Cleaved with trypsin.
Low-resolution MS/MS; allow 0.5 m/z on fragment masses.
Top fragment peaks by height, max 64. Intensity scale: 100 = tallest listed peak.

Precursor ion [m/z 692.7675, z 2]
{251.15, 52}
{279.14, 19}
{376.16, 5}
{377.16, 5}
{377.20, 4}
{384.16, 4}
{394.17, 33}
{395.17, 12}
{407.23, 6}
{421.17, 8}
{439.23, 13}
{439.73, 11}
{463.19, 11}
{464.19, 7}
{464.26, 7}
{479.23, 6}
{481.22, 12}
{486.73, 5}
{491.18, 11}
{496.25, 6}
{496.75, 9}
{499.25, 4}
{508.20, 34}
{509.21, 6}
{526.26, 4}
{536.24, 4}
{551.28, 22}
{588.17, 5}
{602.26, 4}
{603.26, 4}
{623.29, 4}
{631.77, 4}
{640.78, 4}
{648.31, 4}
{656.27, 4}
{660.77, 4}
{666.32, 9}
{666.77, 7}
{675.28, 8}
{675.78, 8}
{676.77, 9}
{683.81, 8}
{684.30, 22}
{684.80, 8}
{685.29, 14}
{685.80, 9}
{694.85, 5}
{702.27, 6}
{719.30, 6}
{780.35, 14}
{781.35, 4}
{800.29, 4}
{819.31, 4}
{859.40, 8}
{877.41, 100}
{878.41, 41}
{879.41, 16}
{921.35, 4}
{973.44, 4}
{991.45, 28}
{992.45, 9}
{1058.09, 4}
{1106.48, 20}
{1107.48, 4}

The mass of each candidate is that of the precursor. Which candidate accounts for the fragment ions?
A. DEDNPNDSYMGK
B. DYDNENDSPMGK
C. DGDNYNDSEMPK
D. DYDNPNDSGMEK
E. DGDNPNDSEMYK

Candidate D. Ion matches (b and y): 3 for A, 8 for B, 0 for C, 15 for D and 1 for E.

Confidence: 0.99
Peak identities: {"251.15": "a2", "279.14": "b2", "376.16": "b3-H2O", "394.17": "b3", "395.17": "b3 M+1", "407.23": "y3", "439.23": "y8^2", "464.26": "y4", "491.18": "b4-NH3", "496.25": "y9^2", "508.20": "b4", "509.21": "b4 M+1", "551.28": "y5", "588.17": "b5-NH3", "648.31": "y6-H2O", "666.32": "y6", "683.81": "prec-H2O^2", "702.27": "b6-NH3", "719.30": "b6", "780.35": "y7", "781.35": "y7 M+1", "859.40": "y8-H2O", "877.41": "y8", "878.41": "y8 M+1", "921.35": "b8", "973.44": "y9-H2O", "991.45": "y9", "992.45": "y9 M+1", "1106.48": "y10", "1107.48": "y10 M+1"}